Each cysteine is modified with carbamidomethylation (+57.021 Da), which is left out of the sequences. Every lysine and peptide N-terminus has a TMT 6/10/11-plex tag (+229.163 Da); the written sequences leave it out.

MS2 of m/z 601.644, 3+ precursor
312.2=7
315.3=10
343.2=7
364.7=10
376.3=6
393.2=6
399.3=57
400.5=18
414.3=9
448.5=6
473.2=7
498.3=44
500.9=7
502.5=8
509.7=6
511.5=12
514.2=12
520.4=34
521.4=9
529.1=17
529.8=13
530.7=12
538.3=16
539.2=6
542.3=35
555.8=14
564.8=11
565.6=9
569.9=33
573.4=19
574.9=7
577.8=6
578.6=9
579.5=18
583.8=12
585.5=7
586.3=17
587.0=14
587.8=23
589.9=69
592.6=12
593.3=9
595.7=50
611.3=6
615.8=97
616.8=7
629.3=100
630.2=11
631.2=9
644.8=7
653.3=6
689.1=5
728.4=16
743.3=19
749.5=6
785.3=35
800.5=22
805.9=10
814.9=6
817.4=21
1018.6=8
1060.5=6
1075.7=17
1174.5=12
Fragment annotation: 312.2 y2; 343.2 b1; 364.7 y6(2+); 393.2 y7(2+); 399.3 y3; 414.3 b2; 498.3 y4; 500.9 b7-18(2+); 502.5 y8(2+); 509.7 b7(2+); 514.2 a3; 538.3 b8(2+); 542.3 b3; 587.8 y10(2+) or b9(2+); 595.7 precursor-18(3+); 629.3 y5 or b4; 653.3 b10(2+); 728.4 y6; 743.3 b5; 785.3 y7; 800.5 b6; 805.9 b13-18(2+); 814.9 b13(2+); 1018.6 b7; 1060.5 y9; 1075.7 b8; 1174.5 y10 or b9
Putative peptide: LAQSNGW[+31.9898]GVMVSHR (prob. 90%)
Elemental formula: C74[13C]4H124N23[15N]O23S | Cleavages seen: 11 of 13 | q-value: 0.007 | Observed mass: 1801.910 Da

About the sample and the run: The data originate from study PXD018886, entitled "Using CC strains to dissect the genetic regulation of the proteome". Source species: Mus musculus. Liver lysed in urea/EPPS, reduced, alkylated, Lys-C/trypsin digested, TMT11plex labelled with pooled reference channel, basic pH reversed-phase fractionation (12 of 24 fractions), nanoLC on Accucore C18, Orbitrap Fusion Lumos SPS-MS3. Conditions of this sample: material: liver; strain: Collaborative Cross inbred strains (mixed); mixed: 10 Collaborative Cross mice of both sexes plus pooled reference channel. Peptides were produced with trypsin as the protease. Run on Orbitrap Fusion Lumos, fragmented with CID. Fragment m/z values are accurate only to about 0.5.